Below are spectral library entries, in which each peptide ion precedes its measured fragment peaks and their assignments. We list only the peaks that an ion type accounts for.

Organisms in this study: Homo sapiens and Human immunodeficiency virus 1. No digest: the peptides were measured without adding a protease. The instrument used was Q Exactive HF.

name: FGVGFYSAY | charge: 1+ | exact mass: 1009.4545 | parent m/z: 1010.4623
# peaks
182.081:20 (y1)
205.097:17 (b2)
253.118:25 (y2)
304.166:19 (b3)
322.139:25 (y3-H2O)
333.192:19 (a4)
340.151:21 (y3)
361.186:53 (b4)
368.160:34 (int. GFY)
398.171:18 (int. FYS)
455.192:23 (int. GFYS)
480.260:72 (a5)
503.214:41 (y4)
508.255:54 (b5)
643.323:100 (a6)
650.281:13 (y5)
653.308:48 (b6-H2O)
671.319:70 (b6)
730.356:18 (a7)
740.340:52 (b7-H2O)
758.348:19 (b7)
801.390:21 (a8)
811.376:81 (b8-H2O)
829.388:59 (b8)
992.451:36 (p-H2O)
Assignment confidence: firm, 99%